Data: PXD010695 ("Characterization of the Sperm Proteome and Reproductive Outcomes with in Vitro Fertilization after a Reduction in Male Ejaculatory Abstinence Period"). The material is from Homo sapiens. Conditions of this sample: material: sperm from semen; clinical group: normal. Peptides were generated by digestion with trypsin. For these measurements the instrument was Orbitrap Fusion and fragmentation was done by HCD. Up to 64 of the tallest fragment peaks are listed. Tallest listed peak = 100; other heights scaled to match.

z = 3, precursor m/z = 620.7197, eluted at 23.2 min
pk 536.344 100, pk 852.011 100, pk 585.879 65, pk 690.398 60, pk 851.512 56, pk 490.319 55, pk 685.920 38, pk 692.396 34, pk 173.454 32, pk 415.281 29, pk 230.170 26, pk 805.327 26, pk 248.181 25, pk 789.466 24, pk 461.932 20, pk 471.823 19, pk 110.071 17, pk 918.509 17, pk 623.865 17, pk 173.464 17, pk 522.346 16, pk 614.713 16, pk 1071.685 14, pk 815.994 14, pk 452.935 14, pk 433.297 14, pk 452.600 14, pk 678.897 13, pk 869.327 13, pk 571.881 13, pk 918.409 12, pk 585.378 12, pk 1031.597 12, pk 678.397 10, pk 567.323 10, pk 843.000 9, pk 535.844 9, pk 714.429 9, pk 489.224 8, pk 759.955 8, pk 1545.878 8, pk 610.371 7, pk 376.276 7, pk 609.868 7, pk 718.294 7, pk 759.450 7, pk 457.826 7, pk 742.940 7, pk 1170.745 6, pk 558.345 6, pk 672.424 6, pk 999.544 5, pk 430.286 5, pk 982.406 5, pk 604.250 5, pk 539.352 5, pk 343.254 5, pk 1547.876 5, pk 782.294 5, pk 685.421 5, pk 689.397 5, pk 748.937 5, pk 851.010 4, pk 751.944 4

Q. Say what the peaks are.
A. 230.170 = intact tag | 343.254 = b1 | 376.276 = y1 | 415.281 = b3²⁺ | 433.297 = y2 | 471.823 = b4²⁺ | 490.319 = y3 | 536.344 = b5²⁺ | 585.879 = b6²⁺ | 614.713 = p-H2O³⁺ | 685.920 = b8²⁺ | 690.398 = y5 | 714.429 = b9²⁺ | 742.940 = b10²⁺ | 759.450 = y10²⁺ | 759.955 = y10²⁺ M+1 | 789.466 = y6 | 918.509 = y7 | 1031.597 = y8 | 1071.685 = b5 | 1170.745 = b6

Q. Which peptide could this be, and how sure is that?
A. [+229.1629]-LK[+229.1629]ELEVAEGGK[+229.1629]
P(correct): 0.99
Alternatives: none in contention

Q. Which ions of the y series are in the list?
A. y1, y2, y3, y5, y6, y7, y8 and y10.